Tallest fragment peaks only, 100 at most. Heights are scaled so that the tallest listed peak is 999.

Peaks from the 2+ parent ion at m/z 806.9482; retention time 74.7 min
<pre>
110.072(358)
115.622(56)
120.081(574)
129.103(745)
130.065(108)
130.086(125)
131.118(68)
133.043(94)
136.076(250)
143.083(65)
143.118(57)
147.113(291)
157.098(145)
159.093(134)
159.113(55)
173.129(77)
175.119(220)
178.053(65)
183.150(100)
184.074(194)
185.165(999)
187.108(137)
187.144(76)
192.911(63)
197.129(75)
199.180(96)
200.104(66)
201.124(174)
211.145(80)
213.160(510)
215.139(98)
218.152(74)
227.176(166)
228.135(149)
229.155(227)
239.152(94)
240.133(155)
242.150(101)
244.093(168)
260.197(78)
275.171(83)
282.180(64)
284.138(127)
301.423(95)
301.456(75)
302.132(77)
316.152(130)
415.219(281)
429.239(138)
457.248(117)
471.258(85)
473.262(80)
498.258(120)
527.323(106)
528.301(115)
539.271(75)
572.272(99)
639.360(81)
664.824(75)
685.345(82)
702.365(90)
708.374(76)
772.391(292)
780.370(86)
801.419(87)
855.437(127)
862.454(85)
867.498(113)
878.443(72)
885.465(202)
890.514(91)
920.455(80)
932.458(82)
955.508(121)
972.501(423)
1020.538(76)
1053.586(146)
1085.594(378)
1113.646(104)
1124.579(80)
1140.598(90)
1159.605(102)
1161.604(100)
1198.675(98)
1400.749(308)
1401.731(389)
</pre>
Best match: IVSDILSLSLDYFK
Probability: 0.99
Formula: C76H121N15O23 | Theoretical neutral mass: 1611.8760 Da | Explained intensity: 47% | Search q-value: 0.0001 | Protein: BCL2 associated X, apoptosis regulator b (baxb, Q5EAR7) | Organism: Danio rerio
Peak identities: imm. F at 120.081 | y1-H2O at 129.103 | y1-NH3 at 130.086 | imm. Y at 136.076 | y1 at 147.113 | a2 at 185.165 | b2 at 213.160 | b3-H2O at 282.180 | int(SDI) at 316.152 | b4 at 415.219 | int(SDIL) at 429.239 | y3 at 457.248 | b5 at 528.301 | y4 at 572.272 | y5 at 685.345 | y6 at 772.391 | y7 at 885.465 | y8 at 972.501 | y9 at 1085.594 | y10 at 1198.675 | y12 at 1400.749

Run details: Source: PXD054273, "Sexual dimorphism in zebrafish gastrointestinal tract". Sample: Danio rerio. Sample details: material: gastrointestinal tract. Peptides were generated by digestion with trypsin. These are HCD spectra acquired on Q Exactive HF.